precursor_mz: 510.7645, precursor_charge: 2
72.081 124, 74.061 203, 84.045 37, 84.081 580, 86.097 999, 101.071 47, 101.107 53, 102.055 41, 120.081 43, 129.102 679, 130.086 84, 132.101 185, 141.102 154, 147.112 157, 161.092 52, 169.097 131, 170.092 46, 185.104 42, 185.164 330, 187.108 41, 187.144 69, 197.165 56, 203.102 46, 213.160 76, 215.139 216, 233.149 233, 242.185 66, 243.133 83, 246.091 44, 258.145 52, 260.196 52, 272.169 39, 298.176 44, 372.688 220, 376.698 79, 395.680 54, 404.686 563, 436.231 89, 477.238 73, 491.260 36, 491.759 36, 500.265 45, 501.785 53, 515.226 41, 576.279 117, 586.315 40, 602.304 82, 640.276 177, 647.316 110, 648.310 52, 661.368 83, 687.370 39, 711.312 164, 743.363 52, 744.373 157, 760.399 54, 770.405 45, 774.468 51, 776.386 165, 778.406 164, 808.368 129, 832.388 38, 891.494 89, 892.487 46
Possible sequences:
- LVPAGTGMM[Oxidation]K (about even, 45%)
- LVPAGTGM[Oxidation]MK (about even, 40%)
Localization is not certain.
Protein: DNA-directed RNA polymerase subunit beta' (rpoC, A0ABM5M3F4)
Taxon: Bacillus atrophaeus
Observed mass: 1019.514 Da
Fragment matches (first sequence): imm(V) 72.081, imm(T) 74.061, imm(K-NH3) 84.081, imm(L/I) 86.097, imm(K) 101.107, y1-H2O 129.102, y1-NH3 130.086, y1 147.112, a2 185.164, b2 213.160, y8-CH4SO(2+) 372.688, y8-H2O(2+) 395.680, y8(2+) 404.686, int(PAGTGM) 515.226, y6-CH4SO 576.279, y6 640.276, y7-CH4SO 647.316, y7 711.312, y8-CH4SO 744.373, y8 808.368

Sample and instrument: Sample organism: Bacillus atrophaeus ATCC 9372. Sample details: strain: ATCC 9372; material: spores; extract: SDS-PAGE single band, trypsin digest. Peptides were generated by digestion with trypsin. Spectra from Q Exactive HF.